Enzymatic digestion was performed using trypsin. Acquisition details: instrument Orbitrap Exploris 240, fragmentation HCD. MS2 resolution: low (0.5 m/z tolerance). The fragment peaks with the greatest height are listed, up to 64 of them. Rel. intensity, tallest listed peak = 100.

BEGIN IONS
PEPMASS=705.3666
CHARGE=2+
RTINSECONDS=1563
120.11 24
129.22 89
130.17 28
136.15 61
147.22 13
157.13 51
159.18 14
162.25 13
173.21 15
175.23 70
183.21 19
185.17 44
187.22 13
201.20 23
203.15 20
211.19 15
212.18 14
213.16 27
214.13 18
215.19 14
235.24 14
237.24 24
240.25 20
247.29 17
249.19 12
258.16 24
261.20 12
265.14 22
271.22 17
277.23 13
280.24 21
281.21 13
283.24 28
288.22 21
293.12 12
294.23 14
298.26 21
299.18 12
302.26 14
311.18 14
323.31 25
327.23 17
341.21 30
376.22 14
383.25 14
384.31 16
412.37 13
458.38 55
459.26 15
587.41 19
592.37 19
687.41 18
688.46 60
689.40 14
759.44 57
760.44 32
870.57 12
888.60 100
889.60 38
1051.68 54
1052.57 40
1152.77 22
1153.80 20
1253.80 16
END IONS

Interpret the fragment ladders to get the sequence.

For precursor m/z 705.3666 and charge 2+: neutral mass 1408.719 Da.

y ions read from the C-terminal end; the starting point is water plus a proton (19.018):
y1 175.23: +156.21 = R
y2 288.22: +112.99 = L/I
y4 458.38: +170.16 = a mass that would fit A + V, or G + L/I
y5 587.41: +129.03 = E
y6 688.46: +101.05 = T
y7 759.44: +70.98 = A
y8 888.60: +129.16 = E
y9 1051.68: +163.08 = Y
y10 1152.77: +101.09 = T
y11 1253.80: +101.03 = T
Mass difference, last y ion to MH+: 155.93 = a mass that would fit R, or G + V

The b ions, taken from the N-terminus, build up from a proton (1.007):
b ion 157.13: +156.12 = a mass that would fit R, or G + V
b ion 258.16: +101.03 = T

Result: {156.12}TTYEATE{170.16}LR, incomplete where a mass is shown. I and L are not distinguished.

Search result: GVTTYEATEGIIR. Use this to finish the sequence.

Gap 156.12 -> GV (156.090)
Gap 170.16 -> GI (170.106)
The whole peptide comes to 1408.720 Da, against 1408.719 measured.

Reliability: confident
Labelled peaks: 129.22 a2 | 136.15 imm. Y | 157.13 b2 | 175.23 y1 | 240.25 b3-H2O | 258.16 b3 | 271.22 y2-NH3 | 288.22 y2 | 341.21 b4-H2O | 383.25 y3-H2O | 384.31 y3-NH3 | 458.38 y4 | 459.26 y4 M+1 | 587.41 y5 | 688.46 y6 | 689.40 y6 M+1 | 759.44 y7 | 760.44 y7 M+1 | 870.57 y8-H2O | 888.60 y8 | 889.60 y8 M+1 | 1051.68 y9 | 1052.57 y9 M+1 | 1152.77 y10 | 1153.80 y10 M+1 | 1253.80 y11